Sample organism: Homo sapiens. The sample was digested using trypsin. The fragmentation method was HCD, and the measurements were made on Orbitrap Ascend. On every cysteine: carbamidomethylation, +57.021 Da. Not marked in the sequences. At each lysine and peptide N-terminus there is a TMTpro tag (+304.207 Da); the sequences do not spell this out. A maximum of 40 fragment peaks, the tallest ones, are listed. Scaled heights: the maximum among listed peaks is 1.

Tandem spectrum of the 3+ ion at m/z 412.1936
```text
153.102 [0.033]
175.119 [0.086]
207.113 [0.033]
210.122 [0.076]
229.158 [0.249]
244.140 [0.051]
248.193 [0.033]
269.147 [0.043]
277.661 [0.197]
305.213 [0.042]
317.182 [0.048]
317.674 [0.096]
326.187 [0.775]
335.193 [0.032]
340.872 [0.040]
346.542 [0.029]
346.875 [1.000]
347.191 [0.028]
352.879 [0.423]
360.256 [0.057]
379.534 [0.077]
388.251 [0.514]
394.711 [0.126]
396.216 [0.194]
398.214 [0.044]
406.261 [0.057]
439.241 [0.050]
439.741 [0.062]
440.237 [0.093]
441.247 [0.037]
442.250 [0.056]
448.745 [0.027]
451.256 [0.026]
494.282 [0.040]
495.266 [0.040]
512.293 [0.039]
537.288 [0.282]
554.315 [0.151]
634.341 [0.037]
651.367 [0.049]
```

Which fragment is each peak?
y(1) 175.119, y(2)-H3PO4 244.140, y(5)-H3PO4²⁺ 277.661, intact tag 305.213, y(6)-H3PO4²⁺ 326.187, precursor-H3PO4³⁺ 379.534, y(5)-H3PO4 554.315, y(6)-H3PO4 651.367

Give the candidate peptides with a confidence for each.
{"T(+79.97)PPGRS(+79.97)R": "99%"}

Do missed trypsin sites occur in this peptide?
Yes: after R5 (1 in all).

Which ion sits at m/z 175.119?
m/z: 175.119 | Ion: y(1) | Description: the last residue (R), charge 1+